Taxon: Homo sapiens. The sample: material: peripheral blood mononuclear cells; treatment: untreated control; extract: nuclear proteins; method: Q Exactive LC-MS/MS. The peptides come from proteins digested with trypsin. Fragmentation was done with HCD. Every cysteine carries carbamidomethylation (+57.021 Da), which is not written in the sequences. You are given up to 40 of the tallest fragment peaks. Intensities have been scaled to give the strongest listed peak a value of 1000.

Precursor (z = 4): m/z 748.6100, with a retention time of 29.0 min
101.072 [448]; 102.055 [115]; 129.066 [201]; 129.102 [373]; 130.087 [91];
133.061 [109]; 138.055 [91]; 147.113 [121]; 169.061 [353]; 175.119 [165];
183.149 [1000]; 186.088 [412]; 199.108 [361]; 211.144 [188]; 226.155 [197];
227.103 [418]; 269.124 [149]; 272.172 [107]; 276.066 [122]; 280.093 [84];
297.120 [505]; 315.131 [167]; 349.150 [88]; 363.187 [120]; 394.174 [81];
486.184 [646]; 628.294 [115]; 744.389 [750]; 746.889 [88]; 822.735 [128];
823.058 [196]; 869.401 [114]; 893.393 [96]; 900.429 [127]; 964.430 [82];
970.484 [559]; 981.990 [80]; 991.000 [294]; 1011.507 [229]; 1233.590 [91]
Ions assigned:
- 147.113: y1 +K
- 363.187: y3 +SE
- 744.389: y7
- 970.484: y9 +PE
- 991.000: y19(2+)
- 1233.590: y24(2+)
- 822.735: y24(3+)
- 315.131: b3 +EGQ
- 129.102: y1-18
- 130.087: y1-17
- 981.990: y19-18(2+)
- 169.061: b2-18
- 297.120: b3-18
- 394.174: b4-18
- 102.055: a1
- 269.124: internal PGN
- 486.184: internal PESGD
- 628.294: internal PKSDAE
- 101.072: immonium Q
Plausible peptides:
- EGQPIPESGDPKGTPKSDAEPEPGNLSEK as its M+1 isotope [fairly confident, 90%]
Calculated monoisotopic mass: 2989.4153 Da; Cleavages seen: 7 of 28; Protein: Signal-induced proliferation-associated protein 1 (SIPA1, Q96FS4); Location: 949-977; Species: Homo sapiens; Residues whose order the peaks leave open: E1-Q3, P4-I5, P6-D10, P11-E20, P21-E22, P23-L26, S27-E28